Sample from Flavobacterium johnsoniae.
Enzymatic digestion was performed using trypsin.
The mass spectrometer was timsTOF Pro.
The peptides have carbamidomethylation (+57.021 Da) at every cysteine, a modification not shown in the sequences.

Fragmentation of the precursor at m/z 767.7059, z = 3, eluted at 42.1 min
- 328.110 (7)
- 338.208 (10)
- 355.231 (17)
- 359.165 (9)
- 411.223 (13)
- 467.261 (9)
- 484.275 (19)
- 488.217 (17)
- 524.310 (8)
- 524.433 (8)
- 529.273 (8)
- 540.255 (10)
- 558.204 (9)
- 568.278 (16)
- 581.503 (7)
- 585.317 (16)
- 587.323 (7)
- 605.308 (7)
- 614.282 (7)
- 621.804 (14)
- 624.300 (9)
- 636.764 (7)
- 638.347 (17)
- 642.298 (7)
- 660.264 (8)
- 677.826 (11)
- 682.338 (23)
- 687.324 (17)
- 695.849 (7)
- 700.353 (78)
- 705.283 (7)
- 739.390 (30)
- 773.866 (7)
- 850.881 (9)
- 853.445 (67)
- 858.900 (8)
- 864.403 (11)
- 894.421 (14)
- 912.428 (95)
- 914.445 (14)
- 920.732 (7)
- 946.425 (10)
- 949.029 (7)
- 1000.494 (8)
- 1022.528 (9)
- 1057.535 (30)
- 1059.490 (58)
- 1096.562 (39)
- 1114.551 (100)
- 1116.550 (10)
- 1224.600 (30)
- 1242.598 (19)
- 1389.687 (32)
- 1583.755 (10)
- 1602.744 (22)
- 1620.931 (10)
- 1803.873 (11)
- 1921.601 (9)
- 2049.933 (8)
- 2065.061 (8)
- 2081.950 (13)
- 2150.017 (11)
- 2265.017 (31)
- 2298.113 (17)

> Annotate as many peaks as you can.
- 411.223: y_3 +TYK
- 524.310: y_4 +L
- 638.347: y_5 +N
- 739.390: y_6 +T
- 853.445: y_7 +N
- 1000.494: y_8 +F
- 1057.535: y_9 +G
- 529.273: y_9++
- 1114.551: y_10 +G
- 1242.598: y_11 +Q
- 621.804: y_11++
- 1389.687: y_12 +F
- 858.900: y_15++ +DPD
- 687.324: y_18+++ +IET
- 355.231: b_3 +QII
- 484.275: b_4 +E
- 585.317: b_5 +T
- 700.353: b_6 +D
- 912.428: b_8 +PD
- 1059.490: b_9 +F
- 1096.562: y_10-H2O
- 1224.600: y_11-H2O
- 1583.755: y_14-H2O
- 338.208: b_3-NH3
- 682.338: b_6-H2O
- 894.421: b_8-H2O
- 328.110: internal DPD

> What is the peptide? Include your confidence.
QIIETDPDFQGGFNTNLTYK - near certain, 99%